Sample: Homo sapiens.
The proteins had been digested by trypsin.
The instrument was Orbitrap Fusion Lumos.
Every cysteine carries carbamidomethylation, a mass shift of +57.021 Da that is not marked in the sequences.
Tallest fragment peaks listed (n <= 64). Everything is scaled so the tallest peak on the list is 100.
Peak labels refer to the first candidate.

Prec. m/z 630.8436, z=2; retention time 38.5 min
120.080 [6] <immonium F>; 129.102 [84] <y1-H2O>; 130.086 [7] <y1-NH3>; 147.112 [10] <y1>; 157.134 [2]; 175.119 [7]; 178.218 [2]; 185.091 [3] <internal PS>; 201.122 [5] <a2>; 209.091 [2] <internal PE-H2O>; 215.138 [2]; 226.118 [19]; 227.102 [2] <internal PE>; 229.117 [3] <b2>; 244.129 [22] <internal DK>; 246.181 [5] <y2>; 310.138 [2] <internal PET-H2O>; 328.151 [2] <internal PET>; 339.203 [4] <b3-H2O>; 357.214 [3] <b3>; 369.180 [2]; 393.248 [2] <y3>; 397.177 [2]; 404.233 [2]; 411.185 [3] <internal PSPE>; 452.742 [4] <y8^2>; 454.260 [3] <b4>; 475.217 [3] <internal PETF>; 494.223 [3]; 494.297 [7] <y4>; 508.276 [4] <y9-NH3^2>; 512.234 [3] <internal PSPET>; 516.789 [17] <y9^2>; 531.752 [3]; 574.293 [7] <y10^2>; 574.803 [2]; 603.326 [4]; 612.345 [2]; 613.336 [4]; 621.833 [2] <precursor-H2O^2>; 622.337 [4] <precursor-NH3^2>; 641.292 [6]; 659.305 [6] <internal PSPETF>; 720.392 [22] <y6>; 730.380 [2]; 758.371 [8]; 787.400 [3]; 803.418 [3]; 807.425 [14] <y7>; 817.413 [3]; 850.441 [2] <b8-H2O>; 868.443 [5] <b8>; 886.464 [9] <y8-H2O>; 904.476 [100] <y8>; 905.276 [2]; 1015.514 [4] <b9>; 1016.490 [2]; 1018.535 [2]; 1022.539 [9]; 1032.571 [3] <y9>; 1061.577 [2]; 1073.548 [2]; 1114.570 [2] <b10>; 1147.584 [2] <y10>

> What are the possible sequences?
LDKPSPETFVK, probability 99%

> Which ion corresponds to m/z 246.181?
The ion y2 gives the peak at m/z 246.181; it corresponds to the last 2 residues (VK), charge 1+.

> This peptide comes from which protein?
Very-long-chain 3-oxoacyl-CoA reductase (HSD17B12, Q53GQ0), residues 247 to 257.

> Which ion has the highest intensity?
m/z 904.476 is identified as y8, representing the last 8 residues (PSPETFVK), charge 1+.